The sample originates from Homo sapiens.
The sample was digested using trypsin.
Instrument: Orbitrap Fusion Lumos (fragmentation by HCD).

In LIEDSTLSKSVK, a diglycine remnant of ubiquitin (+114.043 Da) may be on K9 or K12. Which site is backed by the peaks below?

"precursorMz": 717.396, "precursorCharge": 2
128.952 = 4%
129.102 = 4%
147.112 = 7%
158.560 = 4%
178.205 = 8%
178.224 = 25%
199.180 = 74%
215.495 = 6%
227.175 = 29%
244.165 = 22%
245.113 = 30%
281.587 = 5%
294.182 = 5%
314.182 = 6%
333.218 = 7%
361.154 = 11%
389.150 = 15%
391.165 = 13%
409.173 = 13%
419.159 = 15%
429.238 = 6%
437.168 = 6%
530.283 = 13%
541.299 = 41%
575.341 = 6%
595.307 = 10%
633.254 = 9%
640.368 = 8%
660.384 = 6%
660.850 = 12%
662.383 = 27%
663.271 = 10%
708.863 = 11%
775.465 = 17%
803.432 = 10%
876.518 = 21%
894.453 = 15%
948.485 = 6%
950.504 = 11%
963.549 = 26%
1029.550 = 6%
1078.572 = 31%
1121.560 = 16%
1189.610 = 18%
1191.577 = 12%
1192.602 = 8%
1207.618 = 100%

On the basis of y_1 at 147.112 and y_3 at 333.218, the site that fits is K9, not K12. Position of the modification: K9. Written out: LIEDSTLSK[+114.0429]SVK.

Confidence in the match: high, 99%
Fragment assignments: 129.102 (y_1-H2O); 147.112 (y_1); 199.180 (a_2); 227.175 (b_2); 333.218 (y_3); 575.341 (y_4); 595.307 (y_10-H2O 2+); 660.850 (y_11 2+); 662.383 (y_5); 775.465 (y_6); 876.518 (y_7); 963.549 (y_8); 1078.572 (y_9); 1189.610 (y_10-H2O); 1207.618 (y_10)